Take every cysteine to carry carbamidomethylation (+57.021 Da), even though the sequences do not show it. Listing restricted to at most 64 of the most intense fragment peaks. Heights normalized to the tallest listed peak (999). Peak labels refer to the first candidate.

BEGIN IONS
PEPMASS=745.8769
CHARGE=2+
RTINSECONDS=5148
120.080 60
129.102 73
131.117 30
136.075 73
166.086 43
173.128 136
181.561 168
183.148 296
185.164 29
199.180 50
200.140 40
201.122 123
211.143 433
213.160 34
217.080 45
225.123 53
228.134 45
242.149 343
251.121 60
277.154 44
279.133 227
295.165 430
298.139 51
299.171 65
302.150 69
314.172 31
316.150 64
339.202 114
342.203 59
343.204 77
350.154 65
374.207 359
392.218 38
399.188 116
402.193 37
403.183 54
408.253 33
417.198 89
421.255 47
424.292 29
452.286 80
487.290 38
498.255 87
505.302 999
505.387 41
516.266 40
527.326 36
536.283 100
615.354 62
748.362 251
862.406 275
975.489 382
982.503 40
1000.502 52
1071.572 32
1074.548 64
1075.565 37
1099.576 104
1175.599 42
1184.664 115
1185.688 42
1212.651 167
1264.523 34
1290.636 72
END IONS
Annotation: imm. F at 120.08 | y1 at 166.09 | a2 at 173.13 | b2 at 201.12 | b3-H2O at 298.14 | b3 at 316.15 | b4-H2O at 399.19 | b4 at 417.20 | y3 at 421.26 | b5-H2O at 498.26 | b5 at 516.27 | y4 at 536.28 | y6 at 748.36 | y7 at 862.41 | y8 at 975.49 | y9 at 1074.55 | y10 at 1175.60 | y11 at 1290.64
Sequences that fit:
1) SLDTVINPDDRVF 0.99
Modifications: none; Error: -1.4 ppm; Matched intensity: 28%; Neutral mass: 1489.739 Da

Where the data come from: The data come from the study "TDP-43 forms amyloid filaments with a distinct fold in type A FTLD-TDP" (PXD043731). Taxonomy: Homo sapiens. Digestion enzyme: chymotrypsin. Acquisition: HCD on Orbitrap Eclipse.